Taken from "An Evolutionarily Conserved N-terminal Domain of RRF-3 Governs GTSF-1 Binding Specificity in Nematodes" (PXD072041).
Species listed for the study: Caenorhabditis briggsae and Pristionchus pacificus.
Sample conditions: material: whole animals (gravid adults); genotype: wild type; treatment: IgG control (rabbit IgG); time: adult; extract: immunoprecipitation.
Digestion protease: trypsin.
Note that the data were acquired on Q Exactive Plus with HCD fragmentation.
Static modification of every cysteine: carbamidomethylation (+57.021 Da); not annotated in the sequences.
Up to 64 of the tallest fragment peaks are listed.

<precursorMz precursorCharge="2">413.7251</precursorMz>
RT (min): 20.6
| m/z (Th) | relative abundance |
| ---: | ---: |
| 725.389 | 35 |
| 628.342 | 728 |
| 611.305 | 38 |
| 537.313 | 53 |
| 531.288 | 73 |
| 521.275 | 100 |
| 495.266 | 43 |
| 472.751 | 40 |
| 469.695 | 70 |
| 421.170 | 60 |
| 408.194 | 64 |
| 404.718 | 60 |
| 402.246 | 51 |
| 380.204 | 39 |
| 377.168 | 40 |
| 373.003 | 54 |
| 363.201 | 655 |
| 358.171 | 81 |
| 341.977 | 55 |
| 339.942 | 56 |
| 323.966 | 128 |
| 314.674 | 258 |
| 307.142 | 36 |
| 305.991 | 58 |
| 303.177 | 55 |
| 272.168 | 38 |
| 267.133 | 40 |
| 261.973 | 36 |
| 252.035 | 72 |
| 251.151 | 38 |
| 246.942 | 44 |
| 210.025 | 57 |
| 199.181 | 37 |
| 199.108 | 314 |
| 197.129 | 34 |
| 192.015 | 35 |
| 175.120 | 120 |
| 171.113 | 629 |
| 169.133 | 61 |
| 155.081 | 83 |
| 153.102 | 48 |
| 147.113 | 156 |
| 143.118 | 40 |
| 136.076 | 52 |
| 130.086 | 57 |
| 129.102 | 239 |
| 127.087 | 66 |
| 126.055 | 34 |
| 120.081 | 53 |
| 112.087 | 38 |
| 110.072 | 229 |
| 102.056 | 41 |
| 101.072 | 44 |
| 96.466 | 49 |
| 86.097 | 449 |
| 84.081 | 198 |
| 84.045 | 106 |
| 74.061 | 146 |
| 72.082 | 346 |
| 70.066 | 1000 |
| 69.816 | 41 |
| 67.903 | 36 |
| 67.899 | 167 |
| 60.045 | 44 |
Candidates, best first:
1) TPPEVQR (prob. 99%)
Modified residues: none
Formula: C35H59N11O12
Theoretical neutral mass: 825.4345 Da
Mass error: +1.4 ppm
Intensity explained: 57%
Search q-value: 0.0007
Order not shown by the fragments: none
Annotated peaks: {"175.12": "y1", "303.18": "y2", "402.25": "y3", "531.29": "y4", "628.34": "y5", "314.67": "y5++", "725.39": "y6", "363.20": "y6++", "199.11": "b2", "74.06": "a1", "171.11": "a2", "404.72": "precursor-H2O++", "70.07": "immonium P", "72.08": "immonium V", "84.05": "immonium E-H2O", "101.07": "immonium Q", "102.06": "immonium E", "112.09": "immonium R-NH3"}